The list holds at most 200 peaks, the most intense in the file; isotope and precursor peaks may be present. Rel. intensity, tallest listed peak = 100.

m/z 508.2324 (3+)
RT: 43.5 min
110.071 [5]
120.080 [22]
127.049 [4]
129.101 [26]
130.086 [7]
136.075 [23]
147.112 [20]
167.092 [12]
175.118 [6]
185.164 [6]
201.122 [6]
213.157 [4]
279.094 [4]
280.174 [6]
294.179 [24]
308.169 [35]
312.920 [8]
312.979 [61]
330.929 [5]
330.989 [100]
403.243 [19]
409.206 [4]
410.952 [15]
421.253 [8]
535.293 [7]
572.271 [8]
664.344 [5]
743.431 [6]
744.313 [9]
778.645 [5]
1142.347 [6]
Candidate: H(cam)LLNEDGDYDFK
Est. probability: 0.55
Not ruled out: (cam)-HLLNEDGDYDFK (confidence 0.20); none of these (confidence 0.25)
Same sequence; the site is what is uncertain.
Assignments (first sequence): 308.169 b2; 129.101 y1-18; 294.179 y2; 136.075 imm Y; 120.080 imm F; 147.112 y1; 403.243 b3-18; 167.092 a1; 744.313 y6; 572.271 y4; 421.253 b3; 130.086 y1-17; 535.293 b4; 280.174 a2; 664.344 b5; 110.071 imm H; 409.206 y3; 279.094 int(DY)

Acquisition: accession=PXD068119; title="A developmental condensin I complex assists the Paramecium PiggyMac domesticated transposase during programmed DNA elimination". Species: Paramecium tetraurelia. Peptides were produced with trypsin as the protease. Source instrument: timsTOF Pro 2.